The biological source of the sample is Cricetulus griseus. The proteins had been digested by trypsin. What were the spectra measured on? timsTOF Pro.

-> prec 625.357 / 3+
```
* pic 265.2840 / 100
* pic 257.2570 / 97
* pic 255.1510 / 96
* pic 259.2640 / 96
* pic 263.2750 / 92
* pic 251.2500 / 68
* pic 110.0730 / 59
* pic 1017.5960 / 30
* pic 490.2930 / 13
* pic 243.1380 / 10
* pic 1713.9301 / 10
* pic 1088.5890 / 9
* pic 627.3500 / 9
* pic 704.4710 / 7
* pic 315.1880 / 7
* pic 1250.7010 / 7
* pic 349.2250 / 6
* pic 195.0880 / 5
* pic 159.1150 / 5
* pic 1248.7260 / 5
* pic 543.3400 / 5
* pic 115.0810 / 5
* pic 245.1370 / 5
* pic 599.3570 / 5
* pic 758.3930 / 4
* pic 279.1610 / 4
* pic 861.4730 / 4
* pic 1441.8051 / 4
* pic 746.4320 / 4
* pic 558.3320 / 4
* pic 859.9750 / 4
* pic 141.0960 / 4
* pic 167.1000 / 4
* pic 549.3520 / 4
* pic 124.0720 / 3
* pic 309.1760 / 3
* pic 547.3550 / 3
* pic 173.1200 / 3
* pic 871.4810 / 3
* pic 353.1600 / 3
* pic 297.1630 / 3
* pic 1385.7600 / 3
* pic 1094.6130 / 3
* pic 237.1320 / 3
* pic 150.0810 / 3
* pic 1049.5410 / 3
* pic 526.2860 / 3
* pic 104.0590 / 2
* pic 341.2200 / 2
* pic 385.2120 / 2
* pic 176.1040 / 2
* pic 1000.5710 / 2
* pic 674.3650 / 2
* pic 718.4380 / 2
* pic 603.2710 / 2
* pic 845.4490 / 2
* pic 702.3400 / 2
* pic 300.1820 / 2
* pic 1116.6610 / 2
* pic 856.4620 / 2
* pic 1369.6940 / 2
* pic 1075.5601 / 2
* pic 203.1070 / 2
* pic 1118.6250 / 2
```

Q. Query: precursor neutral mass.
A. 1873.049 Da; that is (m/z − 1.00728) times 3.

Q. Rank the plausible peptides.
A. [+304.2071]-GAGHMVPTDK[+304.2071]PR
ID confidence: almost certain

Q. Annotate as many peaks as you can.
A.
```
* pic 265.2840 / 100 [unassigned]
* pic 257.2570 / 97 [unassigned]
* pic 255.1510 / 96 [unassigned]
* pic 259.2640 / 96 [unassigned]
* pic 263.2750 / 92 [unassigned]
* pic 251.2500 / 68 [unassigned]
* pic 110.0730 / 59 [imm(H)]
* pic 1017.5960 / 30 [y6]
* pic 490.2930 / 13 [b3]
* pic 243.1380 / 10 [unassigned]
* pic 1713.9301 / 10 [unassigned]
* pic 1088.5890 / 9 [unassigned]
* pic 627.3500 / 9 [b4]
* pic 704.4710 / 7 [y3]
* pic 315.1880 / 7 [unassigned]
* pic 1250.7010 / 7 [unassigned]
* pic 349.2250 / 6 [unassigned]
* pic 195.0880 / 5 [unassigned]
* pic 159.1150 / 5 [unassigned]
* pic 1248.7260 / 5 [unassigned]
* pic 543.3400 / 5 [unassigned]
* pic 115.0810 / 5 [unassigned]
* pic 245.1370 / 5 [unassigned]
* pic 599.3570 / 5 [a4]
* pic 758.3930 / 4 [b5]
* pic 279.1610 / 4 [unassigned]
* pic 861.4730 / 4 [unassigned]
* pic 1441.8051 / 4 [unassigned]
* pic 746.4320 / 4 [unassigned]
* pic 558.3320 / 4 [unassigned]
* pic 859.9750 / 4 [unassigned]
* pic 141.0960 / 4 [unassigned]
* pic 167.1000 / 4 [unassigned]
* pic 549.3520 / 4 [unassigned]
* pic 124.0720 / 3 [unassigned]
* pic 309.1760 / 3 [unassigned]
* pic 547.3550 / 3 [unassigned]
* pic 173.1200 / 3 [unassigned]
* pic 871.4810 / 3 [unassigned]
* pic 353.1600 / 3 [unassigned]
* pic 297.1630 / 3 [unassigned]
* pic 1385.7600 / 3 [unassigned]
* pic 1094.6130 / 3 [unassigned]
* pic 237.1320 / 3 [unassigned]
* pic 150.0810 / 3 [unassigned]
* pic 1049.5410 / 3 [unassigned]
* pic 526.2860 / 3 [unassigned]
* pic 104.0590 / 2 [unassigned]
* pic 341.2200 / 2 [unassigned]
* pic 385.2120 / 2 [unassigned]
* pic 176.1040 / 2 [unassigned]
* pic 1000.5710 / 2 [y6-NH3]
* pic 674.3650 / 2 [unassigned]
* pic 718.4380 / 2 [unassigned]
* pic 603.2710 / 2 [unassigned]
* pic 845.4490 / 2 [unassigned]
* pic 702.3400 / 2 [unassigned]
* pic 300.1820 / 2 [unassigned]
* pic 1116.6610 / 2 [y7]
* pic 856.4620 / 2 [unassigned]
* pic 1369.6940 / 2 [unassigned]
* pic 1075.5601 / 2 [unassigned]
* pic 203.1070 / 2 [unassigned]
* pic 1118.6250 / 2 [unassigned]
```

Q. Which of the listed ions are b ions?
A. b3, b4 and b5.

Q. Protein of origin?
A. Carboxypeptidase (Ctsa, A0A8C2MCT4), residues 467 to 478 (shared; other genes: 1).

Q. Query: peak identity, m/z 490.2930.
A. The peak at m/z 490.2930 belongs to b3, i.e. the first 3 residues (GAG), charge 1+.

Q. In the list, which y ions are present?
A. y3, y6 and y7.